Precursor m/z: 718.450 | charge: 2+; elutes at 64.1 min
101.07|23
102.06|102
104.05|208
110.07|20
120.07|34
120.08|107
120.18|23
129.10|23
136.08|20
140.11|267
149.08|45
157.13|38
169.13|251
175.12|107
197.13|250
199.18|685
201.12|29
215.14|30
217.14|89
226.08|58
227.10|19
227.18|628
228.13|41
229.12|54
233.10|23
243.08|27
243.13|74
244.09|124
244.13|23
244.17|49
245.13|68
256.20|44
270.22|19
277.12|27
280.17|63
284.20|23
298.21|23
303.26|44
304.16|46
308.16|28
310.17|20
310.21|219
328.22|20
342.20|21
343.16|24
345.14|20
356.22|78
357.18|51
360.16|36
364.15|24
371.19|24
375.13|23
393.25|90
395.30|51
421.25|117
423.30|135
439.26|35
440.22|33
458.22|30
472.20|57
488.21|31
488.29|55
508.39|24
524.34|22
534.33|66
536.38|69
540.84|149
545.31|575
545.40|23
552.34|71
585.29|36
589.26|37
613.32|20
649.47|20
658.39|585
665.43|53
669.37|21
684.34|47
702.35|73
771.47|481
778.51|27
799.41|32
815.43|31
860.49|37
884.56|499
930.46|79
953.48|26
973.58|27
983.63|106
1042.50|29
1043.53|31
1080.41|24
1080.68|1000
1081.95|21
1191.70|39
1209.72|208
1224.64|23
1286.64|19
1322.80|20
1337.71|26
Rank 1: LLEPVLLLGK[Propionyl]ER
How sure: strong, 90%
Lower-ranked matches: none in contention
Formula: C67H118N16O18
Theoretical neutral mass: 1434.8810 Da
Share of listed intensity explained: 69%
Backbone bonds with an ion: 11 of 11
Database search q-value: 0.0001
Labelled peaks: y1 = 175.12, y2 = 304.16, y3 = 488.29, y4 = 545.31, y5 = 658.39, y6 = 771.47, y7 = 884.56, y8 = 983.63, y9 = 1080.68, y9^2+ = 540.84, y10 = 1209.72, y11 = 1322.80, b2 = 227.18, b3 = 356.22, b5 = 552.34, b6 = 665.43, b7 = 778.51, y10-18 = 1191.70, b5-18 = 534.33, a2 = 199.18, a3 = 328.22, a5 = 524.34, internal PV-28 = 169.13, internal PV = 197.13, internal LE-28 = 215.14, internal EP = 227.10, internal LE = 243.13, internal LLG = 284.20, internal PVL = 310.21, internal GK[Propionyl]E = 371.19, internal PVLL = 423.30, internal LEPV = 439.26, internal PVLLL = 536.38, E immonium = 102.06

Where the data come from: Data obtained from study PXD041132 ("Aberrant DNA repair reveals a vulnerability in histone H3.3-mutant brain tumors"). The sample was taken from Homo sapiens. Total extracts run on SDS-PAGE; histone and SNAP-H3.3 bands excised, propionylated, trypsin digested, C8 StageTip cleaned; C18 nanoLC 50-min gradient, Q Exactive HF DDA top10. Sample conditions: strain: U2OS; material: cells (histone gel bands from total extract). Digestion enzyme: trypsin. Instrument: Q Exactive HF; fragmentation: HCD.